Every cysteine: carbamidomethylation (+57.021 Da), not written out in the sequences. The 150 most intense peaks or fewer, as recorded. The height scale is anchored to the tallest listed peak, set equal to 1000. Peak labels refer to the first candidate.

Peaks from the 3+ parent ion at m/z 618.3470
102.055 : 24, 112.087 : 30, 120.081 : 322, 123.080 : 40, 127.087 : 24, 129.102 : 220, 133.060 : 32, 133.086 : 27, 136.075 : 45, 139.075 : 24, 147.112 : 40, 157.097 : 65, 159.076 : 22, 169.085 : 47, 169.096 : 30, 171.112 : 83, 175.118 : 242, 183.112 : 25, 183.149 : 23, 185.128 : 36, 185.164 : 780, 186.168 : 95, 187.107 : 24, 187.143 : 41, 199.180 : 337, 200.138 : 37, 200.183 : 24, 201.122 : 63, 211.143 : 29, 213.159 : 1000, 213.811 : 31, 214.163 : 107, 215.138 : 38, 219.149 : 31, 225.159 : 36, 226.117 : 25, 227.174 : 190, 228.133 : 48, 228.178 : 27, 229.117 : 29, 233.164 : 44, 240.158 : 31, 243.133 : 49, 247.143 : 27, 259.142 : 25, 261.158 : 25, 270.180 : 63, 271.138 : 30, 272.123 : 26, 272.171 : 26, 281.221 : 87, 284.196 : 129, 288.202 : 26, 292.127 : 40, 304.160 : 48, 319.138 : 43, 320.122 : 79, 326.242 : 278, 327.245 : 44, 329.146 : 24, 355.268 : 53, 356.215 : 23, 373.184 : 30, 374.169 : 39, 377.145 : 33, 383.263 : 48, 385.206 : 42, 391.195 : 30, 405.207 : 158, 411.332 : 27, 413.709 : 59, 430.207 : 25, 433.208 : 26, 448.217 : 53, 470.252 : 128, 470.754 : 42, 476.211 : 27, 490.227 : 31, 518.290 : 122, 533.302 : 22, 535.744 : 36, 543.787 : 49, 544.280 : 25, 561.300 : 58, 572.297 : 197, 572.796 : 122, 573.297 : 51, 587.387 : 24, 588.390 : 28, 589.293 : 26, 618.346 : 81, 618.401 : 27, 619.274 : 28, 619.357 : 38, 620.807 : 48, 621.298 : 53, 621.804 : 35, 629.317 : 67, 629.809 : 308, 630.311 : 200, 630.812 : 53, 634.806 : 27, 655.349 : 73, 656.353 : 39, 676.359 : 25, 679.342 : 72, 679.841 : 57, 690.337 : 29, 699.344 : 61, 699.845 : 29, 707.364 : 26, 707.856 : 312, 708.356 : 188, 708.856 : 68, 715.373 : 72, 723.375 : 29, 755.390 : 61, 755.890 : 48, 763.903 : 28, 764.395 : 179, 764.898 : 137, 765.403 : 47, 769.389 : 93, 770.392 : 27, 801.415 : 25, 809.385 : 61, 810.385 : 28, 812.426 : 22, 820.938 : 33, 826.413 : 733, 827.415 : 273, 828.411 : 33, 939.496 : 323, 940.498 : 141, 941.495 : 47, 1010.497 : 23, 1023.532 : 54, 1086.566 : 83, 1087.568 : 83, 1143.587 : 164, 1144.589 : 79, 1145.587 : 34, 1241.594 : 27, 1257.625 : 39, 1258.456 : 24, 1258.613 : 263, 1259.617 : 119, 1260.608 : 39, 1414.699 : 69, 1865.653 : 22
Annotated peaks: 175.12 y1+, 304.16 y2+, 405.21 y3+, 518.29 y4+, 655.35 y5+, 769.39 y6+, 826.41 y7+, 413.71 y7++, 939.50 y8+, 470.25 y8++, 1086.57 y9+, 543.79 y9++, 1143.59 y10+, 572.30 y10++, 1258.61 y11+, 629.81 y11++, 679.34 y12++, 1414.70 y13+, 707.86 y13++, 764.40 y14++, 820.94 y15++, 213.16 b2+, 326.24 b3+, 809.39 y7-NH3+, 1241.59 y11-NH3+, 620.81 y11-H2O++, 621.30 y11-NH3++, 699.34 y13-NH3++, 755.39 y14-H2O++, 812.43 y15-NH3++, 185.16 a2+, 618.35 precursor+++, 129.10 internal GV-CO, 157.10 internal GV, 171.11 internal LG, 187.14 internal LT-CO, 199.18 internal LI-CO, 215.14 internal LT, 227.17 internal LI, 233.16 internal FI-CO, 261.16 internal FI, 270.18 internal LGV, 272.12 internal GVN[Deamidated], 284.20 internal ILG, 320.12 internal N[Deamidated]GF, 329.15 internal GVN[Deamidated]G, 383.26 internal ILGV, 385.21 internal LGVN[Deamidated], 433.21 internal N[Deamidated]GFI, 102.06 E immonium, 112.09 R-NH3 immonium, 120.08 F immonium, 186.17 a2+ M+1, 200.18 internal LI-CO M+1, 214.16 b2+ M+1, 228.18 internal LI M+1, 327.25 b3+ M+1, 470.75 y8++ M+1, 572.80 y10++ M+1, 573.30 y10++ M+2, 621.80 y11-NH3++ M+1, 630.31 y11++ M+1, 630.81 y11++ M+2, 656.35 y5+ M+1, 679.84 y12++ M+1, 699.85 y13-NH3++ M+1, 708.36 y13++ M+1, 708.86 y13++ M+2, 755.89 y14-H2O++ M+1, 764.90 y14++ M+1, 765.40 y14++ M+2, 770.39 y6+ M+1, 810.39 y7-NH3+ M+1, 827.42 y7+ M+1, 828.41 y7+ M+2, 940.50 y8+ M+1, 941.50 y8+ M+2, 1087.57 y9+ M+1, 1144.59 y10+ M+1, 1145.59 y10+ M+2, 1259.62 y11+ M+1
Suggested sequence: VLILGVN[Deamidated]GFIGNHLTER
Match confidence: confident
Other candidates: n/a
Molecular formula: C84H137N23O24
Mass error: -0.8 ppm
Explained intensity: 81%
Backbone bonds with an ion: 15 of 16
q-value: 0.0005
Measured neutral mass: 1852.019 Da
Residues whose order the peaks leave open: V1-L2

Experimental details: Digestion was done with trypsin. These spectra were measured on Q Exactive HF.